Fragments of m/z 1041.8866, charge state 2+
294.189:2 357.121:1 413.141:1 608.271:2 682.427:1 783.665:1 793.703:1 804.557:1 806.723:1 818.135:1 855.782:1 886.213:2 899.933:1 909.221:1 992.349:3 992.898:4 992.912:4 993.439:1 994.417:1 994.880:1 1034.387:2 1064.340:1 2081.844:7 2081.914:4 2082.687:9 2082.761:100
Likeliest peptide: IY[Phospho]HLPDAES[Phospho]DEDEDFK
Chance of being right: 60%
Neutral mass: 2081.759 Da
Explained peaks: 357.12 [b_2], 992.90 [precursor-H3PO4(2+)], 1064.34 [y_8], 2082.76 [precursor]

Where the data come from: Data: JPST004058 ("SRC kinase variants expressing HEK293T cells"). This one is from Homo sapiens. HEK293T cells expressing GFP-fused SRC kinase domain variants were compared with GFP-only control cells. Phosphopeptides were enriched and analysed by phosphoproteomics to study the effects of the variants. Experimental condition: strain: HEK293T; material: cell lysate; extract: TiO2 phosphopeptide enrichment. The sample was digested using trypsin.